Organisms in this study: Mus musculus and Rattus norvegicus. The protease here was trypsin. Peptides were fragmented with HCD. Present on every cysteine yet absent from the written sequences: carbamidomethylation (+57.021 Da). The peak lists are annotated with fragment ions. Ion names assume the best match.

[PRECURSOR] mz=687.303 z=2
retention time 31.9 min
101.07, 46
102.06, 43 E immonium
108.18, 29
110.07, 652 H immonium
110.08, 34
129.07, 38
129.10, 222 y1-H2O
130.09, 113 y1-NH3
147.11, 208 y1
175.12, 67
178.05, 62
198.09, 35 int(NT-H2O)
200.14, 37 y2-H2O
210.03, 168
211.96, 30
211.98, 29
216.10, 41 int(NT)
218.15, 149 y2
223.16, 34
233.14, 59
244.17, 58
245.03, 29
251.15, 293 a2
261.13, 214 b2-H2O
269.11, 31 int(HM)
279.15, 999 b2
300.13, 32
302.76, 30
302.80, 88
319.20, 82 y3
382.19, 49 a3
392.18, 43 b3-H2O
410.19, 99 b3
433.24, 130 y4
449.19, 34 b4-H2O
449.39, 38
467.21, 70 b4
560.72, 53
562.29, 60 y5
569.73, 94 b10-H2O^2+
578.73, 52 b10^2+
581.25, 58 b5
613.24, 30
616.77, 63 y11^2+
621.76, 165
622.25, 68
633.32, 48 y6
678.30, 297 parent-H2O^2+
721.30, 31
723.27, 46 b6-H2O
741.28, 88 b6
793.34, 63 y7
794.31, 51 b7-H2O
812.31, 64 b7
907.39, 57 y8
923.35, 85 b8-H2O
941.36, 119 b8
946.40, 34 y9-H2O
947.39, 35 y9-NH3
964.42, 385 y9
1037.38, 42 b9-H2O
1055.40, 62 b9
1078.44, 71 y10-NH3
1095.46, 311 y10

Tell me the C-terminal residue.
K, lysine.

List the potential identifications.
{"[+27.9949]-IHMGNCAENTAK": 0.85}